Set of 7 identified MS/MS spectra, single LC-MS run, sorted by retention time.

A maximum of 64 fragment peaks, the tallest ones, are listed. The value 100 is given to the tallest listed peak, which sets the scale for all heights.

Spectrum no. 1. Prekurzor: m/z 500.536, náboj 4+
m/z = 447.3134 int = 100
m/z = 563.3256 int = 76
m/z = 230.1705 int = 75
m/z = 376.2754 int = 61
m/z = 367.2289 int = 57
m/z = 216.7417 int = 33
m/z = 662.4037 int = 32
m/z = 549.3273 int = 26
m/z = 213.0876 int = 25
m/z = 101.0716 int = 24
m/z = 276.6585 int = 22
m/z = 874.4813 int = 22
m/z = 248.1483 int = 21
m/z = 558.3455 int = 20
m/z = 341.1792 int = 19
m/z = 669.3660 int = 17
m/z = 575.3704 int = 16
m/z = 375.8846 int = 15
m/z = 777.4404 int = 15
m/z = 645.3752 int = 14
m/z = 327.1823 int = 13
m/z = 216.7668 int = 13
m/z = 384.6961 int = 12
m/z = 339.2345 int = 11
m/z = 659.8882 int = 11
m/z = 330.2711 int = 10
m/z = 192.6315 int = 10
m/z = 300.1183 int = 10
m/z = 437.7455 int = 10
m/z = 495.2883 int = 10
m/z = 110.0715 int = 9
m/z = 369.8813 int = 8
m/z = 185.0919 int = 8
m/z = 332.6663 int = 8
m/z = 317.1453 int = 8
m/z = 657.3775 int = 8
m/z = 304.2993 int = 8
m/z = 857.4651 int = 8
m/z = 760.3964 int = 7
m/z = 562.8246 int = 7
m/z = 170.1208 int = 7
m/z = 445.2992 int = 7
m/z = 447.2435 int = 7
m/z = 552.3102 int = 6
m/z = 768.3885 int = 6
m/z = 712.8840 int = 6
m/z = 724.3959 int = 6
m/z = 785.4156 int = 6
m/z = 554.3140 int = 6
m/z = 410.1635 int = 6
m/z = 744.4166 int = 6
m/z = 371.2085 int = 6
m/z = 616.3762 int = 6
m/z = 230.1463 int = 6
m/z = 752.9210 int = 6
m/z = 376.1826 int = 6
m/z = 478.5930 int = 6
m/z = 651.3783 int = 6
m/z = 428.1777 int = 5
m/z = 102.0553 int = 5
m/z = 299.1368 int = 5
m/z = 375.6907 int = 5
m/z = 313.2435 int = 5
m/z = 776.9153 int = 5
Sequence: (+229.16)-HQGESK(+229.16)PDSQAK(+229.16)
Chance of being right: 0.99
Mods: a TMT 6/10/11-plex tag on the N-terminus, a TMT 6/10/11-plex tag on K6 and a TMT 6/10/11-plex tag on K12
Backbone bonds with an ion: 11 of 11
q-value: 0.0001
Species: Rattus norvegicus
Ions assigned:
* 101.0716 = Q immonium
* 102.0553 = E immonium
* 110.0715 = H immonium
* 185.0919 = internal PD-CO
* 213.0876 = internal PD
* 230.1705 = intact tag
* 248.1483 = b2^2
* 276.6585 = b3^2
* 300.1183 = internal PDS
* 332.6663 = b4-NH3^2
* 339.2345 = a1
* 341.1792 = b4^2
* 367.2289 = b1
* 375.6907 = b5-H2O^2
* 375.8846 = b6^3
* 376.1826 = b5-NH3^2
* 376.2754 = y1
* 384.6961 = b5^2
* 428.1777 = internal PDSQ
* 437.7455 = y6^2
* 445.2992 = internal SK(+229.16)
* 447.3134 = y2
* 495.2883 = b2
* 552.3102 = b3
* 554.3140 = b6-H2O^2
* 558.3455 = y3-NH3
* 563.3256 = b6^2
* 575.3704 = y3
* 616.3762 = y7^2
* 645.3752 = y4-NH3
* 651.3783 = y8-NH3^2
* 657.3775 = internal SK(+229.16)PD
* 659.8882 = y8^2
* 662.4037 = y4
* 669.3660 = b8^2
* 712.8840 = b9^2
* 744.4166 = y10-NH3^2
* 752.9210 = y10^2
* 760.3964 = y5-NH3
* 768.3885 = b5
* 776.9153 = b10^2
* 777.4404 = y5
* 857.4651 = y6-NH3
* 874.4813 = y6

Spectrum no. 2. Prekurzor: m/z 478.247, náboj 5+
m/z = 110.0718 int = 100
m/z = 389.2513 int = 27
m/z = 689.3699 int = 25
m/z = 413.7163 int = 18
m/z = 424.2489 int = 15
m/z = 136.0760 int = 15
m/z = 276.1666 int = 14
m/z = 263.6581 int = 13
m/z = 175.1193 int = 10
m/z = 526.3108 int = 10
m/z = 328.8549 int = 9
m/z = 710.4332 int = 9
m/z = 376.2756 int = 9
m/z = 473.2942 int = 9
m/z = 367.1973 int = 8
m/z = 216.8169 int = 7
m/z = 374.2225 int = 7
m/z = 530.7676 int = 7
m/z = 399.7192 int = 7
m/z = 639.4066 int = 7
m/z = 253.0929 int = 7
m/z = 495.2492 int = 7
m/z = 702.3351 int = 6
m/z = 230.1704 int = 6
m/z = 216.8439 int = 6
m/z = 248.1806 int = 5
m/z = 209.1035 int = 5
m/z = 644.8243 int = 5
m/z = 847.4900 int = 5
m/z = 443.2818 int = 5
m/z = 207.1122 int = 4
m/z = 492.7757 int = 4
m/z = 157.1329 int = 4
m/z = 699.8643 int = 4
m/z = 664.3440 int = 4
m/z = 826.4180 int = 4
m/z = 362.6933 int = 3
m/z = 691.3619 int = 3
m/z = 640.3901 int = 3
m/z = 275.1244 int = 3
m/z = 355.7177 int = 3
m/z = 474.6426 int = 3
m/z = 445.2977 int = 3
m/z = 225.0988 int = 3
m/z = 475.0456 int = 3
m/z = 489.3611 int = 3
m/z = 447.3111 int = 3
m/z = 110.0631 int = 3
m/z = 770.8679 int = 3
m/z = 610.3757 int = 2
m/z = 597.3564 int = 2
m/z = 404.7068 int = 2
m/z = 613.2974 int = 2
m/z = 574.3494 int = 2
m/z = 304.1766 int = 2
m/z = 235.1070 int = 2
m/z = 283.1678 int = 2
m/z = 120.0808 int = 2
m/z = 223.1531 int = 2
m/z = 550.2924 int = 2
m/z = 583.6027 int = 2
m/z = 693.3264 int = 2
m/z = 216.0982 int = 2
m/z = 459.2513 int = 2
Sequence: (+229.16)-SGVTDHYALDDHHALHLTR
Chance of being right: 0.99
Mods: a TMT 6/10/11-plex tag on the N-terminus
Backbone bonds with an ion: 14 of 18
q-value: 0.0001
Ions assigned:
* 110.0718 = H immonium
* 136.0760 = Y immonium
* 175.1193 = y1
* 207.1122 = internal YA-CO
* 209.1035 = internal HA
* 225.0988 = internal DH-CO
* 230.1704 = intact tag
* 235.1070 = internal YA
* 253.0929 = internal DH
* 263.6581 = y4^2
* 275.1244 = internal HH
* 276.1666 = y2
* 283.1678 = y7^3
* 328.8549 = y8^3
* 355.7177 = y6^2
* 367.1973 = y9^3
* 374.2225 = b2
* 389.2513 = y3
* 404.7068 = b6-H2O^2
* 413.7163 = b6^2
* 424.2489 = y7^2
* 445.2977 = a3
* 473.2942 = b3
* 474.6426 = precursor-H2O^5
* 492.7757 = y8^2
* 495.2492 = b7^2
* 526.3108 = y4
* 530.7676 = b8^2
* 550.2924 = y9^2
* 644.8243 = b10^2
* 664.3440 = y11^2
* 689.3699 = b5
* 691.3619 = y12-NH3^2
* 693.3264 = b11-H2O^2
* 699.8643 = y12^2
* 702.3351 = b11^2
* 710.4332 = y6
* 770.8679 = b12^2
* 826.4180 = b6
* 847.4900 = y7

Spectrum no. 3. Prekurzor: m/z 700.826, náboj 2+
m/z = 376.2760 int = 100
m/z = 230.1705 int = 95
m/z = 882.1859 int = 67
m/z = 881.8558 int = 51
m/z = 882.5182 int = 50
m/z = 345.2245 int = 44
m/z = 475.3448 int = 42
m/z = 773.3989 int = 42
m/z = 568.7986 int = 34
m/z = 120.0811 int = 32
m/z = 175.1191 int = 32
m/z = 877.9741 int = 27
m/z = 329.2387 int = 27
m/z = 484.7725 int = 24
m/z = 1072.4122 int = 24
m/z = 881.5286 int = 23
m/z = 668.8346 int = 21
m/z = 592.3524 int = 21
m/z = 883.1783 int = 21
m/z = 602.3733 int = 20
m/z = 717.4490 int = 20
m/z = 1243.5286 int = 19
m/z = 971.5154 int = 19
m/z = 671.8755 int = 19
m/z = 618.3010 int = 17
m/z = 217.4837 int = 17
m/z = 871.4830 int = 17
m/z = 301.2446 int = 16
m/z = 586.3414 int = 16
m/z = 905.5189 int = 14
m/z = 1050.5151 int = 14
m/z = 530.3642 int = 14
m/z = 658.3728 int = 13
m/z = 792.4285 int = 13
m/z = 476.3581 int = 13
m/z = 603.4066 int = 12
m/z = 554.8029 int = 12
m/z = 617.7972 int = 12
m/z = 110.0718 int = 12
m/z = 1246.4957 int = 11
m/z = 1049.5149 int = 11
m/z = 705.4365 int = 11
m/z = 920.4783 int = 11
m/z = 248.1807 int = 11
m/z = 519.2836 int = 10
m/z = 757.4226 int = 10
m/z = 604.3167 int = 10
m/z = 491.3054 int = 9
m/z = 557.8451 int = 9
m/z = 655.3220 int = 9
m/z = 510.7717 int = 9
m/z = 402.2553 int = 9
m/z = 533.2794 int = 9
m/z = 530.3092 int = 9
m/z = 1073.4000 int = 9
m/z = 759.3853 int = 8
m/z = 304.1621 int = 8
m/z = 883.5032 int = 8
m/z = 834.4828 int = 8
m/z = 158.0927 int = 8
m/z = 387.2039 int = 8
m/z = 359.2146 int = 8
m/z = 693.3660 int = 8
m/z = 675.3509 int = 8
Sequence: (+229.16)-VFC(+57.02)GVC(+57.02)C(+57.02)NR
Chance of being right: 0.90
Mods: a TMT 6/10/11-plex tag on the N-terminus, carbamidomethylation on C3, carbamidomethylation on C6 and carbamidomethylation on C7
Backbone bonds with an ion: 4 of 8
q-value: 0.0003
Species: Rattus norvegicus
Ions assigned:
* 120.0811 = F immonium
* 158.0927 = y1-NH3
* 175.1191 = y1
* 230.1705 = intact tag
* 301.2446 = a1
* 329.2387 = b1
* 675.3509 = b4-H2O
* 693.3660 = b4
* 792.4285 = b5
* 1072.4122 = y8
Likely also present: (+229.16)-ATQQDFENAM(+15.99)NQVK(+229.16) (3+), giving y1 376.2760, b2 402.2553, y2 475.3448, y3 603.4066, b4 658.3728, y4 717.4490, b5 773.3989, b7 1049.5149

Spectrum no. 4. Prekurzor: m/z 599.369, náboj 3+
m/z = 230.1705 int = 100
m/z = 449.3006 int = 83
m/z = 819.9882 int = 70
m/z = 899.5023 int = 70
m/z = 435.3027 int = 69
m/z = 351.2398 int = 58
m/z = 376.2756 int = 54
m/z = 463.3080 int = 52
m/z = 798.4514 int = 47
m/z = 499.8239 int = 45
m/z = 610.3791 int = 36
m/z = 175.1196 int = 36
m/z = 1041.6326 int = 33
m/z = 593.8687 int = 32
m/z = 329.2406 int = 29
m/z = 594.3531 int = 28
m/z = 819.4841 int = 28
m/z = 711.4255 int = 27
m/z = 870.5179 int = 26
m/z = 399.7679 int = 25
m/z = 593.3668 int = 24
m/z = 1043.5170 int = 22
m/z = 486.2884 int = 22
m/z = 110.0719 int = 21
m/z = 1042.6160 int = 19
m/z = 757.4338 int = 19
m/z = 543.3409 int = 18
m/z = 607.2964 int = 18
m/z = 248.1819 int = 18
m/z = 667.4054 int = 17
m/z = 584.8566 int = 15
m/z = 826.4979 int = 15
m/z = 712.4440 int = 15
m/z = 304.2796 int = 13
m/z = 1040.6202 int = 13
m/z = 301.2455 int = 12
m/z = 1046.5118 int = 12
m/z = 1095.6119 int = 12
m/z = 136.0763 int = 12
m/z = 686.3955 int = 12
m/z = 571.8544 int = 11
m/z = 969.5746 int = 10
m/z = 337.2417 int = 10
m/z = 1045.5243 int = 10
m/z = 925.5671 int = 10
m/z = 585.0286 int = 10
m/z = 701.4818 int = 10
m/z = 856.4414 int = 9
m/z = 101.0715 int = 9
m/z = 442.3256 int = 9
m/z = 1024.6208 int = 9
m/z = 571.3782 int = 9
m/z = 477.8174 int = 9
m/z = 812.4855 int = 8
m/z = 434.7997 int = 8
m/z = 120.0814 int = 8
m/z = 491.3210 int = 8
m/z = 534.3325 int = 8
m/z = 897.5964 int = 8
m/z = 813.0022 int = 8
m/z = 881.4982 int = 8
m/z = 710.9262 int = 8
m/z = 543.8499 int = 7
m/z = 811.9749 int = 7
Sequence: (+229.16)-K(+229.16)NPVTSTFSK(+229.16)
Chance of being right: 0.99
Mods: a TMT 6/10/11-plex tag on the N-terminus, a TMT 6/10/11-plex tag on K1 and a TMT 6/10/11-plex tag on K10
Backbone bonds with an ion: 8 of 9
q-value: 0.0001
Species: Rattus norvegicus
Ions assigned:
* 120.0814 = F immonium
* 230.1705 = intact tag
* 351.2398 = b2^2
* 376.2756 = y1
* 399.7679 = b3^2
* 449.3006 = b4^2
* 463.3080 = y2
* 499.8239 = b5^2
* 534.3325 = b6-H2O^2
* 543.3409 = b6^2
* 584.8566 = b7-H2O^2
* 593.3668 = precursor-H2O^3
* 593.8687 = b7^2
* 610.3791 = y3
* 667.4054 = b8^2
* 701.4818 = b2
* 710.9262 = b9^2
* 711.4255 = y4
* 798.4514 = y5
* 881.4982 = y6-H2O
* 897.5964 = b4
* 899.5023 = y6
* 1095.6119 = y8

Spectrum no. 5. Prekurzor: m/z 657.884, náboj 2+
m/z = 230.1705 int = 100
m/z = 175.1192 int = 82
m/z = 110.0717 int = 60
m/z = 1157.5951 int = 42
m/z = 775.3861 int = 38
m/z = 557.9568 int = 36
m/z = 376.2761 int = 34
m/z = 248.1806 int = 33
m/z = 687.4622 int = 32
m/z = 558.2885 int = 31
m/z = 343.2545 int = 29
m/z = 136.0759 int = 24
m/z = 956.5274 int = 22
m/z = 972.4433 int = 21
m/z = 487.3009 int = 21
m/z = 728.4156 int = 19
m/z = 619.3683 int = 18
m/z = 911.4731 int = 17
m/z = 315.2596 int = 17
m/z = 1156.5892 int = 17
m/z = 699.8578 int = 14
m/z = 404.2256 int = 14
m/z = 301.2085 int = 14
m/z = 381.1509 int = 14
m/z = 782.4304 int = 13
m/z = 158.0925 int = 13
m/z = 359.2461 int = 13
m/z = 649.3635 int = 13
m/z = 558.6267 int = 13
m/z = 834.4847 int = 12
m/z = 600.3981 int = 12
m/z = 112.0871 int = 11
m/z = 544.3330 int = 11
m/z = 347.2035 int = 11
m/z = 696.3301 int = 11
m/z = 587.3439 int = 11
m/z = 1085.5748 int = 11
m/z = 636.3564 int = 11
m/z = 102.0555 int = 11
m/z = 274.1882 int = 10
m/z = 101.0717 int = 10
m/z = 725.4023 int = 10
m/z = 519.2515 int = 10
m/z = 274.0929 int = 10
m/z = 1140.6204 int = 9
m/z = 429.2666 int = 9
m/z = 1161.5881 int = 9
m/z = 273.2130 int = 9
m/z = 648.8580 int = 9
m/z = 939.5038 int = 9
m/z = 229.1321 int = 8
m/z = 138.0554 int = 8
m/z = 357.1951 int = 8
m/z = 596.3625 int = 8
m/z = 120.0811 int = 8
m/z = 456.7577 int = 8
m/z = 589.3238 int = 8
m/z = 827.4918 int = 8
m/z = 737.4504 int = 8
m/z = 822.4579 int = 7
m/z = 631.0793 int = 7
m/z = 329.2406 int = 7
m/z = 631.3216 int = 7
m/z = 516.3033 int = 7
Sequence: (+229.16)-AQGLEVELAR
Chance of being right: 0.99
Mods: a TMT 6/10/11-plex tag on the N-terminus
Backbone bonds with an ion: 6 of 9
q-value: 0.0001
Species: Rattus norvegicus
Ions assigned:
* 101.0717 = Q immonium
* 102.0555 = E immonium
* 112.0871 = R-NH3 immonium
* 158.0925 = y1-NH3
* 175.1192 = y1
* 229.1321 = y2-NH3
* 230.1705 = intact tag
* 273.2130 = a1
* 301.2085 = b1
* 429.2666 = b2
* 728.4156 = b5
* 827.4918 = b6
* 939.5038 = b7-NH3
* 956.5274 = b7
Likely also present: (+229.16)-IFEYETQR (2+), giving y3 404.2256, b3 619.3683, y5 696.3301, b4 782.4304, b5 911.4731, y7 972.4433

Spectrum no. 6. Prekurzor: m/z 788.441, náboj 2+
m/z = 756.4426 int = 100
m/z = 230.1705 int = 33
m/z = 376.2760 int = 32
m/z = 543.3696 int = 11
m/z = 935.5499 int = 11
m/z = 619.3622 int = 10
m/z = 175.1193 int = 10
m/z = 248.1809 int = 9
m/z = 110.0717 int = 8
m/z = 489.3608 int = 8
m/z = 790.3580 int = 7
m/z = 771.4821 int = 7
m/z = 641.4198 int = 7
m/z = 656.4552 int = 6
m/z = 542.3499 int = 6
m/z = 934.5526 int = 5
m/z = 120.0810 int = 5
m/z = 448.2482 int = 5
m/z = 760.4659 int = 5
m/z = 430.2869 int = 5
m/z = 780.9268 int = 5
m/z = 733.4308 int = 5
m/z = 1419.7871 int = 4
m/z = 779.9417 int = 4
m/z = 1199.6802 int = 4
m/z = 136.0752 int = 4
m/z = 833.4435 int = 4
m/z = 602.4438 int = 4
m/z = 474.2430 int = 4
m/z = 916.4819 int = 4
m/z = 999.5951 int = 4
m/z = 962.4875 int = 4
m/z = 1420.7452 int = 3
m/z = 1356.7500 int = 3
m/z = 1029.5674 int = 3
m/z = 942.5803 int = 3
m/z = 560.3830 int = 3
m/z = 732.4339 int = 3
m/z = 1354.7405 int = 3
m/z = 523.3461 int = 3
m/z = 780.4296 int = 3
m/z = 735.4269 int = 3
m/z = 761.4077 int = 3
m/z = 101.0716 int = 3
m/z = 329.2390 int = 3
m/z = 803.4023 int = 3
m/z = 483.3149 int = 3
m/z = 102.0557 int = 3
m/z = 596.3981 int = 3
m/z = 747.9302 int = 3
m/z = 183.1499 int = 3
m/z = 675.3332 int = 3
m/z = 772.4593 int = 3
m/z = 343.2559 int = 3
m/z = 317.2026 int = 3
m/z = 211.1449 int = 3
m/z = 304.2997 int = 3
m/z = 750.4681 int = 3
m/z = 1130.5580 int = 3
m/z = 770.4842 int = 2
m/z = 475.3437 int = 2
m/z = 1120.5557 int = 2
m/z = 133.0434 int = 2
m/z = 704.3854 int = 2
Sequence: (+229.16)-M(+15.99)AVILSLEQGNR
Chance of being right: 0.90
Mods: a TMT 6/10/11-plex tag on the N-terminus and oxidation on M1
Backbone bonds with an ion: 7 of 11
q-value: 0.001
Ions assigned:
* 101.0716 = Q immonium
* 102.0557 = E immonium
* 175.1193 = y1
* 230.1705 = intact tag
* 448.2482 = b2
* 474.2430 = y4
* 483.3149 = b3-CH4SO
* 596.3981 = b4-CH4SO
* 756.4426 = precursor-CH4SO^2
* 779.9417 = precursor-NH3^2
* 803.4023 = y7
* 916.4819 = y8
* 1029.5674 = y9
* 1199.6802 = y11

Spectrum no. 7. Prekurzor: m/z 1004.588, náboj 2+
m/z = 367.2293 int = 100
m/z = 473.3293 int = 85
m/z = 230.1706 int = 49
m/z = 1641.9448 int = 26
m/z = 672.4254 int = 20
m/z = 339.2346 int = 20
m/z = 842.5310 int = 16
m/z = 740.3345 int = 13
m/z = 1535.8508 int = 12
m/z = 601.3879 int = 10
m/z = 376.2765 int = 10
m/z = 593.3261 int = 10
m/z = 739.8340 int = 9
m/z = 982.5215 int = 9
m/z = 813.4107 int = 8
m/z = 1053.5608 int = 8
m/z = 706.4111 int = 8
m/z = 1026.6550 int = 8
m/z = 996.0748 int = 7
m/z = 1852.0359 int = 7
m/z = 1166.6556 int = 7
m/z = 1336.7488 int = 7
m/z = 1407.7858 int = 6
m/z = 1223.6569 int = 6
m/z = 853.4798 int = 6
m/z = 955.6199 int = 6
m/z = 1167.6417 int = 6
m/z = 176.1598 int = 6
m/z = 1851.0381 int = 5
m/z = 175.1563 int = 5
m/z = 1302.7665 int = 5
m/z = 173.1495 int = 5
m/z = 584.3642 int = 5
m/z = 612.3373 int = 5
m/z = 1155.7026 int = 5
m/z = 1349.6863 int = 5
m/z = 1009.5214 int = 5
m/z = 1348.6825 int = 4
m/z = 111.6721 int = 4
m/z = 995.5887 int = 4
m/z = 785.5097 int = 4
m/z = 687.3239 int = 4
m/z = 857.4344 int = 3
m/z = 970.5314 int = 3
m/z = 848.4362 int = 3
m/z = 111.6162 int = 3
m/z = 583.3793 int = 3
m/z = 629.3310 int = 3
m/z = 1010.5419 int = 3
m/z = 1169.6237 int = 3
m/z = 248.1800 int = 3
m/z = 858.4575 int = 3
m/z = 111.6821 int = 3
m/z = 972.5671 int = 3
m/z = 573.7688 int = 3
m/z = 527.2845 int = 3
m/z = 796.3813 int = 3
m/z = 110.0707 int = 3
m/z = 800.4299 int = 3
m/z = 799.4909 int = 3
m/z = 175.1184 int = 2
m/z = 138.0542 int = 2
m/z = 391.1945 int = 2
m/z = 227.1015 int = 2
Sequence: (+229.16)-HPELFEALGIAQPK(+229.16)
Chance of being right: 0.99
Mods: a TMT 6/10/11-plex tag on the N-terminus and a TMT 6/10/11-plex tag on K14
Backbone bonds with an ion: 12 of 13
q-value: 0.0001
Species: Rattus norvegicus
Ions assigned:
* 110.0707 = H immonium
* 227.1015 = internal PE
* 230.1706 = intact tag
* 339.2346 = a1
* 367.2293 = b1
* 376.2765 = y1
* 473.3293 = y2
* 527.2845 = b7^2
* 583.3793 = y3-H2O
* 584.3642 = y3-NH3
* 593.3261 = b3
* 601.3879 = y3
* 612.3373 = b9^2
* 672.4254 = y4
* 706.4111 = b4
* 785.5097 = y5
* 842.5310 = y6
* 853.4798 = b5
* 955.6199 = y7
* 982.5215 = b6
* 995.5887 = precursor-H2O^2
* 996.0748 = precursor-NH3^2
* 1026.6550 = y8
* 1053.5608 = b7
* 1155.7026 = y9
* 1223.6569 = b9
* 1302.7665 = y10
* 1336.7488 = b10
* 1407.7858 = b11
* 1535.8508 = b12
* 1641.9448 = y13
Likely also present: (+229.16)-FQVEDHC(+57.02)FADLAPQNPVPPLDTDR (3+), giving y1 175.1184, y3 391.1945, y7 813.4107, b5 848.4362, y12 1348.6825

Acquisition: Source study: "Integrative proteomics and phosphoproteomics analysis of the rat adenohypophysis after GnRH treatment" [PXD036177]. Organism(s): Rattus norvegicus. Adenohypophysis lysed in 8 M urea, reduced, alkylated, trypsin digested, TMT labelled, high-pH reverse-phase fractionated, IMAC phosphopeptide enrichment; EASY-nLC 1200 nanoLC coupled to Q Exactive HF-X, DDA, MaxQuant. Recorded for this sample: material: adenohypophysis; multiplexed conditions: negative control and GnRH (gonadorelin) treated. The protease used was trypsin. Peptides were fragmented with HCD.